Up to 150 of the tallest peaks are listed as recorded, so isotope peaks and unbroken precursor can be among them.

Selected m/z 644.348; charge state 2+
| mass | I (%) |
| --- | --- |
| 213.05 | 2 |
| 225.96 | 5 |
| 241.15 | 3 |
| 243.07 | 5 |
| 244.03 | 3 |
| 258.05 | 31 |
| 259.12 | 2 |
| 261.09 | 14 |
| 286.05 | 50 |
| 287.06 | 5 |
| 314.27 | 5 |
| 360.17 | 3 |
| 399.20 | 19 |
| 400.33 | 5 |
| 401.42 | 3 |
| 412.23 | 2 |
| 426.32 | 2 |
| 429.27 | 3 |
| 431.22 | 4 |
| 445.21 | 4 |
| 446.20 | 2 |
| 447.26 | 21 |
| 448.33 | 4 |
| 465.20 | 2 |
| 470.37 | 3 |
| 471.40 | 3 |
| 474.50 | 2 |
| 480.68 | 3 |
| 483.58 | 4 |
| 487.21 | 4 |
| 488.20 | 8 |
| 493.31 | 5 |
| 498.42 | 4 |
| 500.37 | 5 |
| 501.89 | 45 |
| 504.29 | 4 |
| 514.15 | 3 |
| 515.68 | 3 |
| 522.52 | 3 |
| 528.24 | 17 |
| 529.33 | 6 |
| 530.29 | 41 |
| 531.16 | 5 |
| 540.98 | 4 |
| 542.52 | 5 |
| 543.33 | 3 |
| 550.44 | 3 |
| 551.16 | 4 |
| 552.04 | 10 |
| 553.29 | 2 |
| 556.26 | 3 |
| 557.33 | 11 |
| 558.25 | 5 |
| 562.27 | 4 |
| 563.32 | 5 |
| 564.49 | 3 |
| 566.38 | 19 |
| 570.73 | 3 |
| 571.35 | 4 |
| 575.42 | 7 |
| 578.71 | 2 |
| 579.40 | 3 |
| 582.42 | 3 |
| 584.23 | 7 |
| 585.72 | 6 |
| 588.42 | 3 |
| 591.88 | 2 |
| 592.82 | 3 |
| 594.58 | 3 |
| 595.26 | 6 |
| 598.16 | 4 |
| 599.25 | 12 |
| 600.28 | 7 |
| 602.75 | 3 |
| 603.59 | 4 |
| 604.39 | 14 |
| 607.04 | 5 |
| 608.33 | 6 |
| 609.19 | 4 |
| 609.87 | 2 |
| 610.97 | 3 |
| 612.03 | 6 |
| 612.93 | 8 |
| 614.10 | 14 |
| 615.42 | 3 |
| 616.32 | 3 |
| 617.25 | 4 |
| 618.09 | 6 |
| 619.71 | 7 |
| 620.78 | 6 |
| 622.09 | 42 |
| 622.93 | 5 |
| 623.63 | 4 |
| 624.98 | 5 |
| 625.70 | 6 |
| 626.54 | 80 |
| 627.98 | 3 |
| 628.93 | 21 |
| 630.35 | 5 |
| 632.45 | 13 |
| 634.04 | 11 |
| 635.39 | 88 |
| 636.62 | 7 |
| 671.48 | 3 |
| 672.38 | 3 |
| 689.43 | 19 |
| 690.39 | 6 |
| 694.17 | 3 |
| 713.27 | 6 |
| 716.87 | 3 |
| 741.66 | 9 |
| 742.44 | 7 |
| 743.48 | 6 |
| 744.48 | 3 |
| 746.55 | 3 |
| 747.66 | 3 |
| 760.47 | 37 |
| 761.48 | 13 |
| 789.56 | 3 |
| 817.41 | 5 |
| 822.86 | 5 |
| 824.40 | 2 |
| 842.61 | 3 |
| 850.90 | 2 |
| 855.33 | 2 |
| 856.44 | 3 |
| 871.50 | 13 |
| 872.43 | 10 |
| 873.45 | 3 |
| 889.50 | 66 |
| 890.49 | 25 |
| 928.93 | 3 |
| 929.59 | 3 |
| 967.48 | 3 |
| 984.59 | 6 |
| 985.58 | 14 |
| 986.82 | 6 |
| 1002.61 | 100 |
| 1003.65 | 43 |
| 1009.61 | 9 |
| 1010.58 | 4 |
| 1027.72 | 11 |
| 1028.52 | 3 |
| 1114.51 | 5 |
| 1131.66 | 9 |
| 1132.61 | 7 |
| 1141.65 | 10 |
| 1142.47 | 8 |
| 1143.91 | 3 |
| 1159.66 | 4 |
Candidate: [Carbamidomethyl]-VEIEANKSVNK, fair
Marked peaks:
y2+	261.09
y3+	360.17
y4+	447.26
y5+	575.42
y6+	689.43
y7+	760.47
y8+	889.50
y9+	1002.61
y9++	501.89
y10+	1131.66
y10++	566.38
b2+	286.05
b3+	399.20
b4+	528.24
b5+	599.25
b6+	713.27
b10+	1141.65
y4-H2O+	429.27
y8-H2O+	871.50
y9-H2O+	984.59
y9-NH3+	985.58
b7-NH3+	824.40
b9-H2O+	1009.61
a2+	258.05
y5-H2O+ or y10-H2O++	557.33
precursor-H2O++	635.39
b3+ 13C	400.33
y4+ 13C	448.33
b4+ 13C	529.33
y6+ 13C	690.39
y7+ 13C	761.48
y8+ 13C	890.49
y9+ 13C	1003.65
y10+ 13C	1132.61
b10+ 13C	1142.47

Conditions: The sample material stems from Mus musculus. The sample: strain: Neuro2A; material: cells; extract: FLAG immunoprecipitate. Proteolysis: trypsin. Instrument for these spectra: LTQ Orbitrap. Expect fragment mass errors of up to 0.5 m/z.